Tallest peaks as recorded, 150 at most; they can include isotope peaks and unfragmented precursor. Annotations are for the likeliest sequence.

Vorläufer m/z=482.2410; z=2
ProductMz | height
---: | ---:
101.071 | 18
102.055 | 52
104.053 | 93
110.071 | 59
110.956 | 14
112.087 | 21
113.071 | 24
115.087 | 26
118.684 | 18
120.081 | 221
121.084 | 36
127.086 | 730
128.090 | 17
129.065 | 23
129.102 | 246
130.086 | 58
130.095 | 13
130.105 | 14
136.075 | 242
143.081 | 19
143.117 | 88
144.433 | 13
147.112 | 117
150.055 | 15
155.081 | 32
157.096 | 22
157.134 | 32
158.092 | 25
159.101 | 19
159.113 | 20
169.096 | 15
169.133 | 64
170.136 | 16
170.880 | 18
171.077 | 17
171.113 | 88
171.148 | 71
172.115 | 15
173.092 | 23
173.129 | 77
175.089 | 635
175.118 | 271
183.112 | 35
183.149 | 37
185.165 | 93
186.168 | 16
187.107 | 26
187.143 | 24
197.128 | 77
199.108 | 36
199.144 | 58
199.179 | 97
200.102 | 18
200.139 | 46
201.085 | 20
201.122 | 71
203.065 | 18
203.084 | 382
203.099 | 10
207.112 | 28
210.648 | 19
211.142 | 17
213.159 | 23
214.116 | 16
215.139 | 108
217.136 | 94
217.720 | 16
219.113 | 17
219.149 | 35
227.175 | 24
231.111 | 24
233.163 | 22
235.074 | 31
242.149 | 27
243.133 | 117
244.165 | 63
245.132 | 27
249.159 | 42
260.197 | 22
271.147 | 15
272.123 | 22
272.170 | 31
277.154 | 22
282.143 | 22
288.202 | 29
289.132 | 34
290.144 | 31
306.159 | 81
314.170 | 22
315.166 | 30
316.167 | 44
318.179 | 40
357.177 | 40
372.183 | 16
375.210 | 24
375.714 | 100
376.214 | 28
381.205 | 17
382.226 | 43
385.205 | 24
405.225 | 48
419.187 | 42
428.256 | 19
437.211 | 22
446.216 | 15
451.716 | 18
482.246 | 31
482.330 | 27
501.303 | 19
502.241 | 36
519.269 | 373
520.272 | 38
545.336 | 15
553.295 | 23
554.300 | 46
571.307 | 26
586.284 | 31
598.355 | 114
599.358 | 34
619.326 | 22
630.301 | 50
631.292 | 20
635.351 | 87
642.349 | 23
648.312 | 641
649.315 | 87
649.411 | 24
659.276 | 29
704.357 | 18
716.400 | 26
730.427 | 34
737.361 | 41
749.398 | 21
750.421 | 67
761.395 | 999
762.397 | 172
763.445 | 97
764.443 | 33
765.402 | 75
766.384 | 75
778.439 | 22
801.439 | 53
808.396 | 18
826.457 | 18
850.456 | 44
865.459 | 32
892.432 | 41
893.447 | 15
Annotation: 175.118 = y1+ | 306.159 = y2+ | 405.225 = y3+ | 519.269 = y4+ | 648.312 = y5+ | 761.395 = y6+ | 381.205 = y6++ | 892.432 = y7+ | 203.084 = b2+ | 316.167 = b3+ | 158.092 = y1-NH3+ | 289.132 = y2-NH3+ | 502.241 = y4-NH3+ | 630.301 = y5-H2O+ | 175.089 = a2+ | 214.116 = int NV | 215.139 = int LE-CO | 217.136 = int ML-CO | 243.133 = int LE | 245.132 = int ML | 357.177 = int LEN | 102.055 = Imm-E | 104.053 = Imm-M | 112.087 = Imm-R-NH3 | 520.272 = y4+ M+1 | 649.315 = y5+ M+1 | 762.397 = y6+ M+1
Rank 1: AMLENVMR (firm)
PTMs: none | Theoretical neutral mass: 962.4678 Da | Error: -0.3 ppm | Explained intensity: 45% | Backbone bonds with an ion: 7 of 7 | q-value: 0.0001

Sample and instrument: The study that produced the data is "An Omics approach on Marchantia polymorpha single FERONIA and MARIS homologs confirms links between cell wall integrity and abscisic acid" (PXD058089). Species sampled: Marchantia polymorpha. Experimental condition: run type: fraction series; material: thallus with rhizoids; pooled conditions: Tak-1, Tak-2, Mpfer-1, Mpmri-1; extract: strong cation exchange fractionation; fraction: SCX fraction 7. Protease: trypsin. Spectra from Q Exactive Plus, fragmentation method HCD.